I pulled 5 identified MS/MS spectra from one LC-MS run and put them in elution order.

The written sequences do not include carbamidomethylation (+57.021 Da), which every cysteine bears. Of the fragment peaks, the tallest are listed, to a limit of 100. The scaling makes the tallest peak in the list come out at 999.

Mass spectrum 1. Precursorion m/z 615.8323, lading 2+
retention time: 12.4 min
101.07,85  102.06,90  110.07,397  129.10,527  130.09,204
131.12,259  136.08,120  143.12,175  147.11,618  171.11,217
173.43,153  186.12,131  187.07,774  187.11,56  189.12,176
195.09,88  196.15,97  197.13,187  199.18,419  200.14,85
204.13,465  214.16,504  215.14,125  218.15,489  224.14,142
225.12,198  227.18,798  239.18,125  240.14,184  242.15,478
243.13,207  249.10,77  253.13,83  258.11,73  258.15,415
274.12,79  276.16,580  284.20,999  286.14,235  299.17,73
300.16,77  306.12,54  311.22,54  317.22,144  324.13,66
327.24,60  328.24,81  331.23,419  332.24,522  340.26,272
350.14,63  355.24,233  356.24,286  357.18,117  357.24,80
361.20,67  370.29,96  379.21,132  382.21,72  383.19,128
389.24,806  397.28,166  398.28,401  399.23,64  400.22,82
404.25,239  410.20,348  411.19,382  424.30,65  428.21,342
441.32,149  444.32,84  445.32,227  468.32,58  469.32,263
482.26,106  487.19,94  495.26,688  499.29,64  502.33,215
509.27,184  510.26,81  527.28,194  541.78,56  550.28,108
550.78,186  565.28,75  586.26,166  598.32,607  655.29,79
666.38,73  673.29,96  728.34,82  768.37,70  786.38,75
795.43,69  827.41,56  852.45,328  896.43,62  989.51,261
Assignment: LQHGEYVSLGK
Estimated confidence: 99%
Modifications: none
Precursor mass error: +7.8 ppm
Share of listed intensity explained: 34%
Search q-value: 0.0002
Interpreted peaks: 101.07 Q immonium, 102.06 E immonium, 110.07 H immonium, 129.10 y1-H2O, 130.09 y1-NH3, 136.08 Y immonium, 147.11 y1, 186.12 y2-H2O, 187.11 y2-NH3, 204.13 y2, 214.16 a2, 224.14 b2-H2O, 225.12 b2-NH3, 240.14 int SLG-H2O, 242.15 b2, 258.15 int SLG, 306.12 int HGE-H2O, 317.22 y3, 324.13 int HGE, 350.14 int GEY, 361.20 b3-H2O, 379.21 b3, 404.25 y4, 487.19 int HGEY, 495.26 y9++, 550.28 y10-H2O++, 550.78 y10-NH3++, 565.28 b5, 666.38 y6, 728.34 b6, 795.43 y7, 827.41 b7, 852.45 y8, 896.43 b8-H2O, 989.51 y9

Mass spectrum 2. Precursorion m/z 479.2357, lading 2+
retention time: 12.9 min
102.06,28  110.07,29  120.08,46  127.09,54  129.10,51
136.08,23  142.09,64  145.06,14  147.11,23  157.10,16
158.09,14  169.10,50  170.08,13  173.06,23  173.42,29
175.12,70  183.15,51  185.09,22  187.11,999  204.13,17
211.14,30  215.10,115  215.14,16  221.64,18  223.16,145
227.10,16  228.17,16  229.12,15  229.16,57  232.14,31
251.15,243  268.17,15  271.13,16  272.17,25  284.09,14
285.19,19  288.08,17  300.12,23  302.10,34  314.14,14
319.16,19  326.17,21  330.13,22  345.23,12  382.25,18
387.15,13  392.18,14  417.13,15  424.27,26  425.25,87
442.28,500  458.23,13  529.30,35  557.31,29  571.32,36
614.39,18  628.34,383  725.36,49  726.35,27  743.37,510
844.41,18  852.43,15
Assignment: DVDGEPLGR
Estimated confidence: 99%
Modifications: none
Precursor mass error: +0.5 ppm
Share of listed intensity explained: 71%
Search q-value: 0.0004
Interpreted peaks: 102.06 E immonium, 145.06 int DG-CO, 158.09 y1-NH3, 173.06 int DG, 175.12 y1, 183.15 int PL-CO, 187.11 a2, 211.14 int PL, 215.10 b2, 221.64 y4++, 227.10 int EP, 232.14 y2, 268.17 int PLG, 284.09 int DGE-H2O, 302.10 int DGE, 330.13 b3, 345.23 y3, 387.15 b4, 424.27 y4-H2O, 425.25 y4-NH3, 442.28 y4, 571.32 y5, 628.34 y6, 725.36 y7-H2O, 726.35 y7-NH3, 743.37 y7

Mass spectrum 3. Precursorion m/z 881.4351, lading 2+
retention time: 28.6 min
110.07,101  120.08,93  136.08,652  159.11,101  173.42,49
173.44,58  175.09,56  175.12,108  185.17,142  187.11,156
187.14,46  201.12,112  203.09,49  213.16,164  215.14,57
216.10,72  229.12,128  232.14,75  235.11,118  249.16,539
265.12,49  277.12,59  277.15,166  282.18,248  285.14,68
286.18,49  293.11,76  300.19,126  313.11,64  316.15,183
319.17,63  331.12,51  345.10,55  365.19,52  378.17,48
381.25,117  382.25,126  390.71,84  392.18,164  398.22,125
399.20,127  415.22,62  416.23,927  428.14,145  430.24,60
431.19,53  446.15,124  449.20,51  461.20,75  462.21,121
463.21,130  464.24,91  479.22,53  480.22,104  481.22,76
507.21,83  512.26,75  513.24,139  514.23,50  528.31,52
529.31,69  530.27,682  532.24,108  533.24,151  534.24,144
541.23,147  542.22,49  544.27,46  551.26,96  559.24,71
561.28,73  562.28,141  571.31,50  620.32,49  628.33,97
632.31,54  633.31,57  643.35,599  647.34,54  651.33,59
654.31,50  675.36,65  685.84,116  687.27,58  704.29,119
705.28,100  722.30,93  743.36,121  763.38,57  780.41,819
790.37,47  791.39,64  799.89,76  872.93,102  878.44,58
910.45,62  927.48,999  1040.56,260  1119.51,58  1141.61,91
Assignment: YLDDNTIFHLNPSGR
Estimated confidence: 99%
Modifications: none
Precursor mass error: +4.2 ppm
Share of listed intensity explained: 67%
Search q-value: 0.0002
Interpreted peaks: 110.07 H immonium, 120.08 F immonium, 136.08 Y immonium, 175.12 y1, 187.14 int TI-CO, 201.12 int LD-CO, 215.14 int TI, 216.10 int NT, 229.12 int LD, 232.14 y2, 249.16 a2, 277.15 b2, 285.14 int FH, 313.11 int DNT-H2O, 319.17 y3, 331.12 int DNT, 345.10 int DDN, 365.19 int HLN, 390.71 y7++, 392.18 b3, 398.22 y4-H2O, 399.20 y4-NH3, 416.23 y4, 446.15 int DDNT, 464.24 y8++, 479.22 a4, 507.21 b4, 512.26 y5-H2O, 513.24 y5-NH3, 530.27 y5, 551.26 b9-H2O++, 571.31 y10++, 628.33 y11++, 643.35 y6, 685.84 y12++, 704.29 b6-H2O, 705.28 b6-NH3, 722.30 b6, 743.36 y13++, 763.38 y7-NH3, 780.41 y7, 791.39 y14-NH3++, 799.89 y14++, 872.93 precursor-NH3++, 910.45 y8-NH3, 927.48 y8, 1040.56 y9, 1119.51 b9, 1141.61 y10

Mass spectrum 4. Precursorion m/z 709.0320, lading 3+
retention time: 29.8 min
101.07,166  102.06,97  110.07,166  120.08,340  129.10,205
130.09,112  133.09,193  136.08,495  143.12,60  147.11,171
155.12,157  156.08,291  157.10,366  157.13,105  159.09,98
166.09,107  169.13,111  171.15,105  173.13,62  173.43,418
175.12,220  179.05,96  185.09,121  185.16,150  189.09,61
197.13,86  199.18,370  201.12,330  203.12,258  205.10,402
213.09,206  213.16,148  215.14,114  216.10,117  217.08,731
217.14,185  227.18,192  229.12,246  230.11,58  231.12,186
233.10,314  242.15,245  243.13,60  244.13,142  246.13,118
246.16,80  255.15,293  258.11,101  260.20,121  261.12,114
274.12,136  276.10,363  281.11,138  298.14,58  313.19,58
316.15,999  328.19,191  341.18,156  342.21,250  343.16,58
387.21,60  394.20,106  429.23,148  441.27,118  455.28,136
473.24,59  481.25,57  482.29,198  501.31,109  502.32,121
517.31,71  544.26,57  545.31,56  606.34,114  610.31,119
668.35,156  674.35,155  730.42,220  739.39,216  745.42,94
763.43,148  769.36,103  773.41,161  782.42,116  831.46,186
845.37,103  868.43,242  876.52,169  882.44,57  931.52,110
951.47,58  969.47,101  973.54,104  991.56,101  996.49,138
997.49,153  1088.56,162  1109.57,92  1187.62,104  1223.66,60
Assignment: ILCMHGGLSPDLTNVEQIK
Estimated confidence: 90%
Modifications: only the fixed ones
Precursor mass error: +1.6 ppm
Share of listed intensity explained: 15%
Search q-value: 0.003
Interpreted peaks: 101.07 Q immonium, 102.06 E immonium, 110.07 H immonium, 129.10 y1-H2O, 130.09 y1-NH3, 147.11 y1, 199.18 a2, 227.18 b2, 260.20 y2, 387.21 b3, 517.31 y4, 730.42 y6, 769.36 b7, 831.46 y7, 882.44 b8, 951.47 b9-H2O, 969.47 b9, 997.49 y18-H2O++

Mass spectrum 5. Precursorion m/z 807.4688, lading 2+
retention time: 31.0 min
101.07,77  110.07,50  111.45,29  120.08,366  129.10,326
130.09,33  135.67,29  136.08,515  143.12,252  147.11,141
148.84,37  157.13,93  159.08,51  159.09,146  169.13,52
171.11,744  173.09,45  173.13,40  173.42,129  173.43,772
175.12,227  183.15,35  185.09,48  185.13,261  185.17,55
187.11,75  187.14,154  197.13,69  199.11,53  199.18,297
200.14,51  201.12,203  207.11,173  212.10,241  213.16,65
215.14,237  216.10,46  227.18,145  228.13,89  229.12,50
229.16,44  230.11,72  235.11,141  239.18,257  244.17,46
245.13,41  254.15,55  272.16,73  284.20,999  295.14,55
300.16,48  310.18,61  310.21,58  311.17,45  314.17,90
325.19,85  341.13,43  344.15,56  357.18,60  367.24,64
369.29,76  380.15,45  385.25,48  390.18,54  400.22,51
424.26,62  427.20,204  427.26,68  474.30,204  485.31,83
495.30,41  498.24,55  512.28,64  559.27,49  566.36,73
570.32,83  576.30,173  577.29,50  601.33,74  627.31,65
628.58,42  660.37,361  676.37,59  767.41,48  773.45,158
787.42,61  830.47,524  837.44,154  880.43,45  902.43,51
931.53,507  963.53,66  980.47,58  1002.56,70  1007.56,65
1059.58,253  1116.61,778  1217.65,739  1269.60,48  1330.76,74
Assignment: VALITGGATGIGESIVR
Estimated confidence: 99%
Modifications: none
Precursor mass error: +5.1 ppm
Share of listed intensity explained: 56%
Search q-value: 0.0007
Interpreted peaks: 143.12 a2, 157.13 int AL-CO, 159.08 int TG, 171.11 b2, 173.09 int AT, 173.13 int SI-CO, 175.12 y1, 185.13 int AL, 185.17 int IV-CO, 187.14 int IT-CO, 197.13 int IT-H2O, 199.18 int LI-CO, 201.12 int SI, 212.10 int GAT-H2O, 213.16 int IV, 215.14 int IT, 216.10 int TGG, 227.18 int LI, 228.13 int GIG, 230.11 int GAT, 254.15 int ITG-H2O, 272.16 int ITG, 284.20 b3, 300.16 int IGE, 357.18 int GIGE, 474.30 y4, 660.37 y6, 773.45 y7, 830.47 y8, 931.53 y9, 1002.56 y10, 1059.58 y11, 1116.61 y12, 1217.65 y13

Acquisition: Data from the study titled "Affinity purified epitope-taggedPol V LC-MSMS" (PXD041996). Biological source: Arabidopsis thaliana. Sample details: strain: T87 cell line; material: cultured cells; genotype: stably expressing 3xFLAG-10xHis-NRPE1 and GFP; extract: anti-FLAG affinity purified Pol V complex; medium: JPL3 medium. The digesting enzyme was trypsin. Fragmentation: HCD; instrument: Q Exactive.